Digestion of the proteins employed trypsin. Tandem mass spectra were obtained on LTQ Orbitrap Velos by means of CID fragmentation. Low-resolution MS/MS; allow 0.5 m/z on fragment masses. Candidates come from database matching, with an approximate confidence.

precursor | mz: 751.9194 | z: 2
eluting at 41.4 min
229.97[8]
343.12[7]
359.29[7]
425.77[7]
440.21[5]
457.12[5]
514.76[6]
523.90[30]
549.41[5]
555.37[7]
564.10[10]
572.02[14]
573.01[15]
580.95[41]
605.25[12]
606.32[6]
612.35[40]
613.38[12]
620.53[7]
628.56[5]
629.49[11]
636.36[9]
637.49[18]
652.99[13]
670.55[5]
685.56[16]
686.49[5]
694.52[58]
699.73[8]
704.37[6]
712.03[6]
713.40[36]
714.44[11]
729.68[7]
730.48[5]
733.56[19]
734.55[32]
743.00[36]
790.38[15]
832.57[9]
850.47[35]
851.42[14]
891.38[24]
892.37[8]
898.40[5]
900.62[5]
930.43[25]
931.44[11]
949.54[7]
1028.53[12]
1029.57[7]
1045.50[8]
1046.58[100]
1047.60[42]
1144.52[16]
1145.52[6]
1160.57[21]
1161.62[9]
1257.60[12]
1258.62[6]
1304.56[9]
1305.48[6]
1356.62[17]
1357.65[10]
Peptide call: DNINPVHTPGVLVK (prob. 99%)
Modified residues: none
Formula: C67H111N19O20
Error: -0.7 ppm
Bond coverage: 12 of 13
Order taken from the database: P9-G10
Marked peaks: 229.97: b(2); 343.12: b(3); 359.29: y(3); 425.77: y(8)++; 457.12: b(4); 523.90: y(10)++; 572.02: y(11)-H2O++; 573.01: b(11)++; 580.95: y(11)++; 612.35: y(6); 613.38: y(6) 13C; 629.49: b(12)++; 636.36: b(6)-NH3; 637.49: y(12)++; 685.56: y(13)-H2O++; 694.52: y(13)++; 713.40: y(7); 714.44: y(7) 13C; 743.00: precursor-H2O++; 790.38: b(7); 850.47: y(8); 851.42: y(8) 13C; 891.38: b(8); 892.37: b(8) 13C; 949.54: y(9); 1028.53: y(10)-H2O; 1045.50: b(10); 1046.58: y(10); 1047.60: y(10) 13C; 1144.52: b(11); 1145.52: b(11) 13C; 1160.57: y(11); 1161.62: y(11) 13C; 1257.60: b(12); 1258.62: b(12) 13C; 1356.62: b(13); 1357.65: b(13) 13C